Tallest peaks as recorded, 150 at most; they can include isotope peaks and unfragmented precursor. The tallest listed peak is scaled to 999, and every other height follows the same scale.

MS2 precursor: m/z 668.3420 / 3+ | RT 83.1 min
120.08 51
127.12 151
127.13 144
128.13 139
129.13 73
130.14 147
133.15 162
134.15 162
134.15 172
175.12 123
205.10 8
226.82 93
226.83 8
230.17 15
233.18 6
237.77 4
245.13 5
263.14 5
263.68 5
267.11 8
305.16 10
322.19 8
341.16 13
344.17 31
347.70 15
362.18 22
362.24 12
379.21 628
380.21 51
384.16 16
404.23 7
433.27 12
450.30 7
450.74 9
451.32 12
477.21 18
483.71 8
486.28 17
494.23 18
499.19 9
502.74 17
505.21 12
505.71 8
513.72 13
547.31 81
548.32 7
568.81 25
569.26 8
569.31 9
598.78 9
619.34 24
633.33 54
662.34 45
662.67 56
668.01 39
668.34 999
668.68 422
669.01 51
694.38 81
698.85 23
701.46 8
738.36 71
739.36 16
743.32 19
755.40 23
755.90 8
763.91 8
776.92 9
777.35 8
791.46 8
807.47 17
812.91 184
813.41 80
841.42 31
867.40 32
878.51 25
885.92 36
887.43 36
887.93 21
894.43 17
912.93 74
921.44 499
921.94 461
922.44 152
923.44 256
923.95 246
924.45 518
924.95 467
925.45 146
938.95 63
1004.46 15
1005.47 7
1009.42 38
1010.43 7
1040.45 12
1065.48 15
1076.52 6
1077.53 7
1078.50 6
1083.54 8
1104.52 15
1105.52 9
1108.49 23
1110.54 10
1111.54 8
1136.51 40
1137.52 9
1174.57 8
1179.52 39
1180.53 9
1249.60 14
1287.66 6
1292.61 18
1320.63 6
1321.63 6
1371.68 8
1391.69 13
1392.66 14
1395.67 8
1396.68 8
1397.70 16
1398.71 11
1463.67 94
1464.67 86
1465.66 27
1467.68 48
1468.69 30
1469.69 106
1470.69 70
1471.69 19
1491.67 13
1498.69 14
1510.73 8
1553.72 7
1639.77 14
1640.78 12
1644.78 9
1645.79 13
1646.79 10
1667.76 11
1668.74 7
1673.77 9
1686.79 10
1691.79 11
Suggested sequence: no reliable match
Observed mass: 2002.004 Da

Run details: Peptides were generated by digestion with trypsin. The mass spectrometer used for acquisition was Orbitrap Fusion Lumos.